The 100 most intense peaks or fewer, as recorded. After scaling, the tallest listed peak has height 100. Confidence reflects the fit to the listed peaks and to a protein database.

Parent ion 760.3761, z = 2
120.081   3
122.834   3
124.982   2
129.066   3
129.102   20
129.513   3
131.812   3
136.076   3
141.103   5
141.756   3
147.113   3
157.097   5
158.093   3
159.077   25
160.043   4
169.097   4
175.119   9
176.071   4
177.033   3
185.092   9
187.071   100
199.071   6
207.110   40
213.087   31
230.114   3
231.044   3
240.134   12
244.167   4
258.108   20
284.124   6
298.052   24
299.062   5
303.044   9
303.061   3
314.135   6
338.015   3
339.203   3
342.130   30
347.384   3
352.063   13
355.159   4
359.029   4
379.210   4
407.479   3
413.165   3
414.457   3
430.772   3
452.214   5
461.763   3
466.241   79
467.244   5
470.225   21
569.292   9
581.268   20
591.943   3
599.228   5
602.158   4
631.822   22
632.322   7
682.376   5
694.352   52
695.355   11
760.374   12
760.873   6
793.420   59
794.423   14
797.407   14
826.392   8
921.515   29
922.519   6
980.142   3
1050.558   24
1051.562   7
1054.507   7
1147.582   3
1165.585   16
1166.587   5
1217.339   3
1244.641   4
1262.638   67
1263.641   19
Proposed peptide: DAAPDEKVLDSGFR (confidence 99%)
Mods: none | Formula: C65H102N18O24 | Precursor error: +4.1 ppm | Intensity explained: 77% | Taxon: Homo sapiens | Neutral mass: 1518.738 Da | Cleavage: one end was not made by the enzyme | Order not shown by the fragments: D1-A2, G12-F13
Peaks accounted for: [(175.119, "y1"), (379.210, "y3"), (466.241, "y4"), (581.268, "y5"), (694.352, "y6"), (793.420, "y7"), (921.515, "y8"), (1050.558, "y9"), (1165.585, "y10"), (1262.638, "y11"), (631.822, "y11++"), (187.071, "b2"), (258.108, "b3"), (355.159, "b4"), (599.228, "b6"), (826.392, "b8"), (1054.507, "b10"), (158.093, "y1-NH3"), (1147.582, "y10-H2O"), (159.077, "a2"), (230.114, "a3"), (760.374, "precursor++"), (141.103, "int AP-CO"), (169.097, "int AP"), (185.092, "int PD-CO"), (213.087, "int PD"), (240.134, "int AAP"), (284.124, "int APD"), (342.130, "int PDE"), (413.165, "int APDE"), (470.225, "int PDEK"), (569.292, "int PDEKV"), (682.376, "int PDEKVL"), (120.081, "Imm-F"), (467.244, "y4 isotope"), (632.322, "y11++ isotope"), (695.355, "y6 isotope"), (760.873, "precursor++ isotope"), (794.423, "y7 isotope"), (922.519, "y8 isotope"), (1051.562, "y9 isotope"), (1166.587, "y10 isotope"), (1263.641, "y11 isotope")]

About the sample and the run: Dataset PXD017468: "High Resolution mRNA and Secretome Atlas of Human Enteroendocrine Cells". The sample was prepared from Homo sapiens. Experimental condition: material: organoid conditioned medium; treatment: forskolin; dose: 10 µM; time: 24 h secretion after 5 days differentiation; extract: 10 kDa filtrate, endogenous peptides. Peptides were produced with trypsin as the protease. Setup: Q Exactive HF, HCD.